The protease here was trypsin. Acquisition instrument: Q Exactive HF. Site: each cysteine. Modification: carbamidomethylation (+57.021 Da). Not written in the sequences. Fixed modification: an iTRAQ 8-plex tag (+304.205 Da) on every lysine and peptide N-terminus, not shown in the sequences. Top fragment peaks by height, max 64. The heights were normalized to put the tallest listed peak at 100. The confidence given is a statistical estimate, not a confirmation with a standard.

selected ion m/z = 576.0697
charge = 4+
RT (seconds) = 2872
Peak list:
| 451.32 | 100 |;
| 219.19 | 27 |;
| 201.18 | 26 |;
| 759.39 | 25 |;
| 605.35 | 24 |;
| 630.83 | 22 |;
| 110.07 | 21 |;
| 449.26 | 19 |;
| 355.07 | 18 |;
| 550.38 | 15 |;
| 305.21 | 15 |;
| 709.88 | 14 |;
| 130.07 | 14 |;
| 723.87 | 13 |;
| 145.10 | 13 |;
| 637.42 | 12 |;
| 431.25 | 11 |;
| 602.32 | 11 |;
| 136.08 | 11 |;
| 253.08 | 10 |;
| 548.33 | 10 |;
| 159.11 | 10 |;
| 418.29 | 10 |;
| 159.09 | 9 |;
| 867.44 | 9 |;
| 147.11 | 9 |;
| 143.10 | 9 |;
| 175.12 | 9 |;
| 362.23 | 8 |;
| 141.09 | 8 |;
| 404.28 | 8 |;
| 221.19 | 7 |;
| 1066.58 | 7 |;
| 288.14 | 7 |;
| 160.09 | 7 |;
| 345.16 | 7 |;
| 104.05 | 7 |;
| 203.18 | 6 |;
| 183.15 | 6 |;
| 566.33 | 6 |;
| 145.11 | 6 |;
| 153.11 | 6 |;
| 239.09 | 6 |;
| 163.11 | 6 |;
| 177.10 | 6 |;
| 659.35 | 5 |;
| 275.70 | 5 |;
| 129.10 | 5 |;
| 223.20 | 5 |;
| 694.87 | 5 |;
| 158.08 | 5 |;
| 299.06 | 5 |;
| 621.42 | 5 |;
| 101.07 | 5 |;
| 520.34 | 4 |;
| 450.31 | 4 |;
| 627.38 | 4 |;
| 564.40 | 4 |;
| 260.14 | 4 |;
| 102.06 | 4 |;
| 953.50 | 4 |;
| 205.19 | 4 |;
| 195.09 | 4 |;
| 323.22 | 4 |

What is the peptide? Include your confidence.
GSVGFGSGLHGWAFSVK (99%)

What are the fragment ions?
y1 (451.32), y2 (550.38), y2²⁺ (275.70), y3 (637.42), b1 (362.23), b2 (449.26), b3 (548.33), b4 (605.35), b8 (953.50), b9 (1066.58), b10²⁺ (602.32), b11²⁺ (630.83), b12²⁺ (723.87), b13²⁺ (759.39), b2-H2O (431.25), b15-H2O²⁺ (867.44), a3 (520.34), int HG (195.09), immonium H (110.07), immonium W (159.09)

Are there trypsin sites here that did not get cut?
No, none.

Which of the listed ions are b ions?
b1, b2, b3, b4, b8, b9, b10, b11, b12 and b13.

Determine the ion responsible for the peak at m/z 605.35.
m/z 605.35 is assigned as b4, that is, the first 4 residues (GSVG), charge 1+.

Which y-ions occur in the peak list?
y1, y2 and y3.